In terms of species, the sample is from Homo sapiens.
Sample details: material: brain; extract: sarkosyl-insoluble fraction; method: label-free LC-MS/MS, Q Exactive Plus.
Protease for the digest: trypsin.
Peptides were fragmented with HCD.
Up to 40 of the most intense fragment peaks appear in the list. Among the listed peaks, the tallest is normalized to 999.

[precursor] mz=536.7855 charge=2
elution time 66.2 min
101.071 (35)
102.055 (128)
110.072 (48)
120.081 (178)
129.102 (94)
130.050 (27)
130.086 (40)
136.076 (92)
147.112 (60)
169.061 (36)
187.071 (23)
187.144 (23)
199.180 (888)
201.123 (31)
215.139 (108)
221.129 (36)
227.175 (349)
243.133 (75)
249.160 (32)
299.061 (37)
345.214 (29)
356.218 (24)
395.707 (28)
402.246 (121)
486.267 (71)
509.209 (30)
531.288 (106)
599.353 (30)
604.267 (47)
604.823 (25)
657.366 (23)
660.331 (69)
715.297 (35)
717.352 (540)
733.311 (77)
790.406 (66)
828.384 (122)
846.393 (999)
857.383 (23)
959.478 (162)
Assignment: LLEGEENRI, 99%
Modified residues: none
Error: +0.4 ppm
Bond coverage: 6 of 8
Species: Homo sapiens
Measured neutral mass: 1071.556 Da
Marked peaks: 102.06 is imm E | 169.06 is internal-EG-H2O | 187.07 is internal-EG | 199.18 is a2 | 215.14 is internal-LE-CO | 227.18 is b2 | 243.13 is internal-LE | 356.22 is b3 | 402.25 is y3 | 531.29 is y4 | 660.33 is y5 | 717.35 is y6 | 828.38 is y7-H2O | 846.39 is y7 | 959.48 is y8